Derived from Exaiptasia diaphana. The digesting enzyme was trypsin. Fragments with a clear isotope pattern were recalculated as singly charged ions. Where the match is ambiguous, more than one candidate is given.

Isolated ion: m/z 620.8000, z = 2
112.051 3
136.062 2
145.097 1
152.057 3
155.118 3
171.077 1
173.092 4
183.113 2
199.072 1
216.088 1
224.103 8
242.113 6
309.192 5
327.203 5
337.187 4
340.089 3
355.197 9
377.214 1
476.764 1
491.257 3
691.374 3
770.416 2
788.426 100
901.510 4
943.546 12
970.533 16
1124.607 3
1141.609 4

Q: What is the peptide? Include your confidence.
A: ATS[Phospho]LPSLNTTR
Estimated probability: 99%
Could also be: none found

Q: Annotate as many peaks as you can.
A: 145.097 a2 | 173.092 b2 | 242.113 b3-H3PO4 | 337.187 y6-H2O++ | 340.089 b3 | 355.197 b4-H3PO4 | 377.214 y3 | 491.257 y4 | 691.374 y6 | 770.416 y7-H2O | 788.426 y7 | 901.510 y8 | 970.533 y9-H3PO4

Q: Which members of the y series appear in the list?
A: y3, y4, y6, y7 and y8.